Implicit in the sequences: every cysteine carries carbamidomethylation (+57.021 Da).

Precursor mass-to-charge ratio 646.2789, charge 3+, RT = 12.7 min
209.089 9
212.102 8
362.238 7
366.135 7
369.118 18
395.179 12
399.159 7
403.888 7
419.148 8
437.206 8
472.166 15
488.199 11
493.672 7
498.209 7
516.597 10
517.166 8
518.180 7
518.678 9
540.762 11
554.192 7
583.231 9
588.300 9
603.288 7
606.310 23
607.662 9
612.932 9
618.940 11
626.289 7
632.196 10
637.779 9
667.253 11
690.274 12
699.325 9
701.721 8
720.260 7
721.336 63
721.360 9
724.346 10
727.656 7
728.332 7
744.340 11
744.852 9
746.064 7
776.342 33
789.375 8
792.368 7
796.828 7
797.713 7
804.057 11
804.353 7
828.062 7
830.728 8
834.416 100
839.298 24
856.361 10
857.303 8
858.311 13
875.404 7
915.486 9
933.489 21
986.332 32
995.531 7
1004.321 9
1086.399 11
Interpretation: QPCPSDGDM[Oxidation]VIDEDKSK
Estimated confidence: confident
Error: -2.1 ppm
Backbone bonds with an ion: 8 of 16
From protein: PC4 and SFRS1-interacting protein (Psip1, Q99JF8)
Protein's organism: Mus musculus
Measured neutral mass: 1935.815 Da
Order taken from the database: Q1-P2, P4-D8, E13-D14, K15-K17
Identified fragments:
m/z 209.089: b2-NH3+
m/z 362.238: y3+
m/z 369.118: b3-NH3+
m/z 472.166: internal PSDGD
m/z 488.199: internal DEDK
m/z 540.762: y9++
m/z 588.300: y5-H2O+
m/z 606.310: y5+
m/z 667.253: b6-H2O+
m/z 721.336: y6+
m/z 744.340: y14-CH4SO++
m/z 776.342: y14++
m/z 834.416: y7+
m/z 839.298: b8-H2O+
m/z 856.361: y15++
m/z 857.303: b8+
m/z 915.486: y8-H2O+
m/z 933.489: y8+
m/z 986.332: b9-H2O+
m/z 1086.399: b10-NH3+

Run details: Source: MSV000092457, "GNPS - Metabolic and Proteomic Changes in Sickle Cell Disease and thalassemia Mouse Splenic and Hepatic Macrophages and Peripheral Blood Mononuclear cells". The material is from Mus musculus. Recorded for this sample: material: spleen macrophages; health: beta-thalassemia; genotype: Hbbth3/+ (heterozygous beta1/beta2 globin deletion). For digestion, trypsin was used. Instrument | timsTOF Pro 2.